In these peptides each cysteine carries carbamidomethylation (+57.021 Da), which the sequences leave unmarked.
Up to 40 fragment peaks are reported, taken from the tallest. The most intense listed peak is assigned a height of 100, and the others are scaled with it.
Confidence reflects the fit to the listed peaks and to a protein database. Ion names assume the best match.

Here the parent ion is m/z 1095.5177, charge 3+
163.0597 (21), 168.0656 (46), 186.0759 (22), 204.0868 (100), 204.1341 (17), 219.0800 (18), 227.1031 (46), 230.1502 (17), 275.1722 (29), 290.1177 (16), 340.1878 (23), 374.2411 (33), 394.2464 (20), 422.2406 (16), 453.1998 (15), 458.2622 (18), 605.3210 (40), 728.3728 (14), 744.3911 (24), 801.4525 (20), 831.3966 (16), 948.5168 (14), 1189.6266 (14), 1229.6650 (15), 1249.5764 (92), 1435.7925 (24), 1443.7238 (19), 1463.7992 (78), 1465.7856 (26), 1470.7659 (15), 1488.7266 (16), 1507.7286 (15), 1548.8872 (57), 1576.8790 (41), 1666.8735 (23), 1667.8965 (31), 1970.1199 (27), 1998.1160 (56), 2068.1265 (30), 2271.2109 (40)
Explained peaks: 204.1341 y2 +GK; 275.1722 y3 +A; 374.2411 y4 +V; 1463.7992 y14; 230.1502 b2 +TK; 458.2622 b4 +ID; 801.4525 b7 +FPV; 948.5168 b8 +F; 168.0656 ox HexNAc-2H2O; 186.0759 ox HexNAc-H2O; 204.0868 ox HexNAc; 2068.1265 Y0; 2271.2109 Y1
Best hit: TKIDFPVFFN[+1216.4229]GSELVVAGK [fairly confident]
Modified residues: an N-glycan of composition HexNAc2Hex5 on N10; Formula: C144H226N24O62; Precursor mass error: +1.3 ppm; Precursor neutral mass: 3283.531 Da; Residues whose order the peaks leave open: T1-K2, I3-D4, P6-V7, F9-V15, G18-K19

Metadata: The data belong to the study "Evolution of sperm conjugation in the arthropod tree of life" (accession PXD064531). Conditions of this sample: organism: Cuerna striata; material: spermatostyles (pooled from several males); extract: SDS-PAGE gel slice, in-gel tryptic digest; fraction: gel slice 2. Digestion protease: trypsin. Acquisition instrument: Orbitrap Fusion Lumos.